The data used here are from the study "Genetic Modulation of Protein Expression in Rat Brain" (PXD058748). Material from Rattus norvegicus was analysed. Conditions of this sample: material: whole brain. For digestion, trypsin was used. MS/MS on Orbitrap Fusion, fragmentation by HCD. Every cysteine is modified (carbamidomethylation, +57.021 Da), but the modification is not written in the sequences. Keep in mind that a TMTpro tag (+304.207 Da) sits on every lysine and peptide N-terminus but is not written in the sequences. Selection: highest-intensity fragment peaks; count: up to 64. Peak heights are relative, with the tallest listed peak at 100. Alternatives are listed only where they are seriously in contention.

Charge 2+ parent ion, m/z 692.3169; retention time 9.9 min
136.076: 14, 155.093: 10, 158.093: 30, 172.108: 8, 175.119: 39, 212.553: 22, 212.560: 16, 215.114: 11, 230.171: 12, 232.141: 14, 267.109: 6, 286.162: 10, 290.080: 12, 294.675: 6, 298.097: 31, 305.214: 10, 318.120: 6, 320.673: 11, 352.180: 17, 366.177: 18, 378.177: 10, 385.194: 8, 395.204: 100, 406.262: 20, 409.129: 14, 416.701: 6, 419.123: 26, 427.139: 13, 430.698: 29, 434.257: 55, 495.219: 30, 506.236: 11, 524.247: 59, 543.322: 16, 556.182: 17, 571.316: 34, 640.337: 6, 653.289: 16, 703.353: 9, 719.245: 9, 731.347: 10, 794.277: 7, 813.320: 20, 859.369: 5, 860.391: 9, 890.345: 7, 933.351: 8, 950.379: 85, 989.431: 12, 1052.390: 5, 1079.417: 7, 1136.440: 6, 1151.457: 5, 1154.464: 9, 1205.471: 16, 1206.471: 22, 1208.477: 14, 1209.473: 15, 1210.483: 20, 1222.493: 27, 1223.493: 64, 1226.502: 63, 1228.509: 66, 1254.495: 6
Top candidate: EHCEEYGR
Confidence: 99%
Mass error: -1.2 ppm; Cleavages seen: 7 of 7; Organism: Rattus norvegicus; Neutral mass: 1382.619 Da
Explained peaks:
136.076 Imm-Y
158.093 y(1)-NH3
175.119 y(1)
215.114 y(2)-NH3
232.141 y(2)
290.080 internal-CE
298.097 internal-HC
305.214 intact tag
378.177 y(3)-NH3
395.204 y(3)
406.262 a(1)
409.129 internal-HCE-H2O
419.123 internal-CEE
427.139 internal-HCE
430.698 b(4)++
434.257 b(1)
495.219 b(5)++
506.236 y(4)-H2O
524.247 y(4)
543.322 a(2)
556.182 internal-HCEE
571.316 b(2)
653.289 y(5)
703.353 a(3)
731.347 b(3)
813.320 y(6)
860.391 b(4)
933.351 y(7)-NH3
950.379 y(7)
989.431 b(5)